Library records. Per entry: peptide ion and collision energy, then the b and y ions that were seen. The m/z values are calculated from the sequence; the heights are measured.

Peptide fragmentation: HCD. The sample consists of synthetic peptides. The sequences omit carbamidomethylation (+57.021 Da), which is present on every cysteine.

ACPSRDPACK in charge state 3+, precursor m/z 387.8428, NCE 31
147.113 <58> (y1),
232.075 <44> (b2),
307.143 <100> (y2),
329.128 <13> (b3),
417.200 <12> (y7^2),
465.727 <99> (y8^2),
475.233 <71> (y4),
833.393 <19> (y7)

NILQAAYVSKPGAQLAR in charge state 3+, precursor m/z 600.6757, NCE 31
175.119 <10> (y1),
228.134 <48> (b2),
341.218 <12> (b3),
356.709 <5> (y7^2),
464.272 <4> (y9^2),
513.806 <7> (y10^2),
595.338 <18> (y11^2),
615.357 <17> (y6),
630.857 <22> (y12^2),
666.375 <47> (y13^2),
712.410 <66> (y7),
721.394 <9> (b14^2),
730.404 <34> (y14^2),
786.946 <100> (y15^2),
840.505 <8> (y8),
927.537 <27> (y9),
1026.605 <14> (y10),
1189.669 <4> (y11)

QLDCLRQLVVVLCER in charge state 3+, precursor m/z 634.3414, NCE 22
242.150 <9> (b2),
289.142 <2> (y4^2),
304.162 <2> (y2),
338.676 <13> (y5^2),
357.177 <2> (b3),
388.210 <17> (y6^2),
393.700 <1> (b6^2),
437.744 <6> (y7^2),
457.729 <5> (b7^2),
464.192 <29> (y3),
514.271 <34> (b8^2),
563.805 <57> (b9^2),
577.276 <53> (y4),
613.340 <44> (b10^2),
636.366 <7> (y10^2),
662.874 <22> (b11^2),
676.345 <62> (y5),
692.908 <3> (y11^2),
719.416 <9> (b12^2),
772.924 <7> (y12^2),
775.413 <100> (y6),
830.437 <46> (y13^2),
874.482 <25> (y7),
886.979 <6> (y14^2),
987.566 <2> (y8),
1027.535 <4> (b8),
1126.604 <6> (b9),
1225.672 <1> (b10)

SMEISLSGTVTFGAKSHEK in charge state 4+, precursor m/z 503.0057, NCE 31
147.113 <40> (y1),
219.080 <21> (b2),
276.155 <13> (y2),
348.122 <35> (b3),
378.704 <6> (y7^2),
452.238 <17> (y8^2),
461.206 <7> (b4),
500.246 <6> (y4),
502.762 <100> (y9^2),
548.238 <17> (b5),
552.296 <34> (y10^2),
602.820 <16> (y11^2),
628.341 <7> (y5),
631.330 <45> (y12^2),
674.846 <51> (y13^2),
756.400 <34> (y7),
903.468 <25> (y8),
1004.516 <26> (y9)